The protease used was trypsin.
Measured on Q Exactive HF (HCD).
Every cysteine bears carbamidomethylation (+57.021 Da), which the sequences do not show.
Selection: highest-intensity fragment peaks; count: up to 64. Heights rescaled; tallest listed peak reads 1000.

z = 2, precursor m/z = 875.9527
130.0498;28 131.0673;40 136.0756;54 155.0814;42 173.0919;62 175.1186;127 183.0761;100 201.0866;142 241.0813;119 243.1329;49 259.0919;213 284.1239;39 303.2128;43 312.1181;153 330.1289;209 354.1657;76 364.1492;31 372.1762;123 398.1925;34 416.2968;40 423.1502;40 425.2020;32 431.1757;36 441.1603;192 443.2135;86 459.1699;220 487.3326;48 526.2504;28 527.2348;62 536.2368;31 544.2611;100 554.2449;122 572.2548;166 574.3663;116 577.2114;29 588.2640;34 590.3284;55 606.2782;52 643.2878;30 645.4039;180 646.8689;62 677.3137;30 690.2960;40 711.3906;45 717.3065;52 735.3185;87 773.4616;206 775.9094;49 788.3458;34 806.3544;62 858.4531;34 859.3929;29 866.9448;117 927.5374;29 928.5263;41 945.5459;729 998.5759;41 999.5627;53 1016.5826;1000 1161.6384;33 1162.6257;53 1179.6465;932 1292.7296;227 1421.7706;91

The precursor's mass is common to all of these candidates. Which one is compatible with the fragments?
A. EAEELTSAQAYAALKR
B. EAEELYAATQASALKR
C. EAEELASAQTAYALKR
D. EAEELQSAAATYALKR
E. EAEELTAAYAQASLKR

B
For the b and y ions, the match counts are 15 for A, 22 for B, 16 for C, 15 for D and 16 for E.

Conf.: 99%
Matched peaks: Y immonium at 136.08; a2 at 173.09; y1 at 175.12; b2-H2O at 183.08; b2 at 201.09; internal EE-H2O at 241.08; internal EL at 243.13; internal EE at 259.09; y2 at 303.21; b3-H2O at 312.12; b3 at 330.13; internal EEL-H2O at 354.17; internal EEL at 372.18; y3 at 416.30; a4 at 431.18; b4-H2O at 441.16; internal AEEL at 443.21; b4 at 459.17; y4 at 487.33; a5 at 544.26; b5-H2O at 554.24; b5 at 572.25; y5 at 574.37; y11++ at 590.33; y6 at 645.40; y12++ at 646.87; y13++ at 711.39; b6-H2O at 717.31; b6 at 735.32; y7 at 773.46; y14++ at 775.91; b7-H2O at 788.35; b7 at 806.35; prec-H2O++ at 866.94; y9-H2O at 927.54; y9-NH3 at 928.53; y9 at 945.55; y10-H2O at 998.58; y10-NH3 at 999.56; y10 at 1016.58; y11-H2O at 1161.64; y11-NH3 at 1162.63; y11 at 1179.65; y12 at 1292.73; y13 at 1421.77